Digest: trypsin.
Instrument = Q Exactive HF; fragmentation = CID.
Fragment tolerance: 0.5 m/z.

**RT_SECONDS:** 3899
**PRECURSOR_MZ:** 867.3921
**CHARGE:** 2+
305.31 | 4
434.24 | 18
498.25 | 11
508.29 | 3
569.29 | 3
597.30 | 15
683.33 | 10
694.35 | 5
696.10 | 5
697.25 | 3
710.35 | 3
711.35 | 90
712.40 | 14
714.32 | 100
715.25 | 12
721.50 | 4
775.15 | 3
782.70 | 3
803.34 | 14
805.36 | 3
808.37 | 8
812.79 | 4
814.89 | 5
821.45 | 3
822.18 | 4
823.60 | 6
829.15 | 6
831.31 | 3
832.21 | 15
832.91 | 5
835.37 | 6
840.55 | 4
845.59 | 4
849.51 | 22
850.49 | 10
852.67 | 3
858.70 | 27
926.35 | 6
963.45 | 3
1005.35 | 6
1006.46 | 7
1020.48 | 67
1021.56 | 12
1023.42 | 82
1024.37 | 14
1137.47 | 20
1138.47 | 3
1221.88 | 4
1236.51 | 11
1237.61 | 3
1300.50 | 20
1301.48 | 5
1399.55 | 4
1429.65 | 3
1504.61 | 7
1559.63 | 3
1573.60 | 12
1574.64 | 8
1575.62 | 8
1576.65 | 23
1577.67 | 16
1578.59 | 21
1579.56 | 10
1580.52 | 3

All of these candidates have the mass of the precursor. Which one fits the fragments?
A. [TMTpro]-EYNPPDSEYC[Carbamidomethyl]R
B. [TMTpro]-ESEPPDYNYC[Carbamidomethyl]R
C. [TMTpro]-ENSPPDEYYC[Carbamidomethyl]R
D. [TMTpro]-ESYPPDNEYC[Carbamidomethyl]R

Answer: A ([TMTpro]-EYNPPDSEYC[Carbamidomethyl]R). For the b and y ions, the match counts are 16 for A, 7 for B, 7 for C and 6 for D.

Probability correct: 99%
Interpreted peaks: 498.25 (y3) | 714.32 (y5) | 829.15 (y6) | 926.35 (y7) | 1023.42 (y8) | 1137.47 (y9) | 1300.50 (y10) | 434.24 (b1) | 597.30 (b2) | 711.35 (b3) | 808.37 (b4) | 1020.48 (b6) | 1236.51 (b8) | 1399.55 (b9) | 1559.63 (b10) | 1005.35 (y8-H2O) | 1006.46 (y8-NH3) | 694.35 (b3-NH3) | 683.33 (a3) | 858.70 (precursor-H2O 2+) | 712.40 (b3 isotope) | 715.25 (y5 isotope) | 1021.56 (b6 isotope) | 1024.37 (y8 isotope) | 1138.47 (y9 isotope) | 1237.61 (b8 isotope) | 1301.48 (y10 isotope)